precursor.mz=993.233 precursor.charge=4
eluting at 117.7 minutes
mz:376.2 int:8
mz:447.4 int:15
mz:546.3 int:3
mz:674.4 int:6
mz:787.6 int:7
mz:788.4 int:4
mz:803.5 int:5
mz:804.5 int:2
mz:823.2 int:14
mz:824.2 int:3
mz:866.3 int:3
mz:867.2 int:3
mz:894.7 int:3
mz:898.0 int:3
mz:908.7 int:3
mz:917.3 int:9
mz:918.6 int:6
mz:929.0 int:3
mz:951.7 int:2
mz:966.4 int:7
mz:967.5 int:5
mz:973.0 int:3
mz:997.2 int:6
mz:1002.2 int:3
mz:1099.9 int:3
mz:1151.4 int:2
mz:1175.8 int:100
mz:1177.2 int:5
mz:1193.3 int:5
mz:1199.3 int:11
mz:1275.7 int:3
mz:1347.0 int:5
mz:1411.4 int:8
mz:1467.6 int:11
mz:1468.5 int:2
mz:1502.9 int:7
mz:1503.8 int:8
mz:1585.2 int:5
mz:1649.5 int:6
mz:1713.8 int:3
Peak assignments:
y_1	376.2
y_2	447.4
y_3	546.3
y_4	674.4
y_5	803.5
y_6	966.4
y_19++	1199.3
b_11++	787.6
b_12++	823.2
b_13++	866.3
b_14++	917.3
b_15++	997.2
b_23++	1467.6
b_24++	1502.9
y_11-H2O	1503.8
b_13-H2O	1713.8
y_5 13C	804.5
y_6 13C	967.5
Hits:
1) (+229.16)-YLSNAYAREEFASTC(+57.02)PDDEEIELAYEQVAK(+229.16) | 0.90
Mods: a TMT 6/10/11-plex tag on the N-terminus, carbamidomethylation on C15 and a TMT 6/10/11-plex tag on K30
Chemical formula: C169[13C]8H267N39[15N]2O60S
Calculated monoisotopic mass: 3968.9032 Da
Bonds covered: 12 of 29
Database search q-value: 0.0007
Protein match: Chloride intracellular channel protein 1 (CLIC1, O00299)
Location: 209-238
Species: Homo sapiens
Precursor neutral mass: 3968.903 Da

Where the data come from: Species sampled: Homo sapiens. The sample: fraction: 17. Digestion was done with trypsin. Instrument = Orbitrap Fusion Lumos; fragmentation = CID. Fragments were measured at unit resolution, so match them within 0.5 m/z.